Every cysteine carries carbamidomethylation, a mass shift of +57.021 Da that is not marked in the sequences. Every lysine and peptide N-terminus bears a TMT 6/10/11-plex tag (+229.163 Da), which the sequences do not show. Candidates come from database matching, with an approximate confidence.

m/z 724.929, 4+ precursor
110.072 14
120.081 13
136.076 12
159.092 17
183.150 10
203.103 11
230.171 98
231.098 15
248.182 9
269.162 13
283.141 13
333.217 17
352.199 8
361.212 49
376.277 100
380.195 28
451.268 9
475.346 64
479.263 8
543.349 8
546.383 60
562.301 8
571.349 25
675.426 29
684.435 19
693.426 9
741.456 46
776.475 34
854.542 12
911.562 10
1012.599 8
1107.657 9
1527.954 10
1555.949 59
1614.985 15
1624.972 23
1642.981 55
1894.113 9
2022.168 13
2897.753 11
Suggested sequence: MPILGLGTWKSPPGQVTEAVK
Probability: 99%
Also possible: nothing close
PTMs: only the fixed ones | Cleavages seen: 15 of 20 | Measured neutral mass: 2895.687 Da
What each peak is: [(376.28, "y1"), (475.35, "y2"), (546.38, "y3"), (675.43, "y4"), (776.48, "y5"), (361.21, "b1"), (571.35, "b3"), (684.44, "b4"), (741.46, "b5"), (854.54, "b6"), (911.56, "b7"), (1555.95, "b10"), (1642.98, "b11"), (1894.11, "b14"), (2022.17, "b15"), (1624.97, "b11-H2O"), (333.22, "a1"), (543.35, "a3"), (1527.95, "a10"), (1614.99, "a11"), (203.10, "int TE-CO"), (231.10, "int TE"), (283.14, "int PGQ"), (380.20, "int PPGQ"), (479.26, "int PPGQV"), (159.09, "immonium W"), (230.17, "intact tag")]

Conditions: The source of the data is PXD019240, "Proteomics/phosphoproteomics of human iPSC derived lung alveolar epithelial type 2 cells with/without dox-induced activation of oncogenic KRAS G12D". Biological source: Homo sapiens. Sample details: strain: iPSC line with NKX2-1 GFP and SFTPC tdTomato reporters; material: iPSC-derived alveolar epithelial type 2 cells; genotype: doxycycline-inducible KRAS G12D in AAVS1; extract: whole proteome; tmt mix: doxycycline vs vehicle. Proteolysis was carried out with trypsin. Mass spectrometer: Q Exactive HF-X. The software merged each recognised isotope cluster into one peak at charge 1.